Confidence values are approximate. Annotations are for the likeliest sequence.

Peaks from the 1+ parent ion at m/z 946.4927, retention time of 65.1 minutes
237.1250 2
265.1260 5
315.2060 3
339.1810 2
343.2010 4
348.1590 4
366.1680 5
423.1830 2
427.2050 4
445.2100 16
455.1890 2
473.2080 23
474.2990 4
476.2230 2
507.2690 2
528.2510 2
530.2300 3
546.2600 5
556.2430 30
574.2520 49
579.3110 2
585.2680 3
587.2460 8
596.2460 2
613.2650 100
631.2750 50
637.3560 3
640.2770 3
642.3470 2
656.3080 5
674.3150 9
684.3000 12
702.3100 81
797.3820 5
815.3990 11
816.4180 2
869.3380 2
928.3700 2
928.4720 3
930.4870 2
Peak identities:
m/z 474.2990: y5
m/z 637.3560: y6 +Y
m/z 473.2080: b4
m/z 574.2520: b5 +T
m/z 631.2750: b6 +G
m/z 702.3100: b7 +A
m/z 815.3990: b8 +I
m/z 455.1890: b4-H2O
m/z 556.2430: b5-H2O
m/z 613.2650: b6-H2O
m/z 684.3000: b7-H2O
m/z 797.3820: b8-H2O
m/z 445.2100: a4
m/z 546.2600: a5
m/z 674.3150: a7
m/z 928.4720: p-H2O
m/z 343.2010: int. TGAI
m/z 348.1590: int. TYT-H2O
m/z 366.1680: int. TYT
m/z 423.1830: int. TYTG
Best candidate: (pyro)-QPTYTGAII 0.98
Theoretical neutral mass: 945.4807 Da
Matched intensity: 88%
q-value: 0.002
Protein's organism: Homo sapiens
Neutral mass: 945.485 Da

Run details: The sample was prepared from Homo sapiens. The study asks how interferon-alpha changes the HLA class I peptide repertoire presented by pancreatic beta cells, relevant to type 1 diabetes. This dataset holds the validation arm: HLA-I-bound peptides eluted from untreated primary human islet preparations from two non-diabetic donors, each injected twice. Sample details: material: pancreatic islets; clinical group: non-diabetic donor; treatment: none (untreated); extract: HLA class I-bound peptides (W6/32 immunoprecipitation). The peptides were analyzed without enzymatic digestion. Instrument: timsTOF SCP.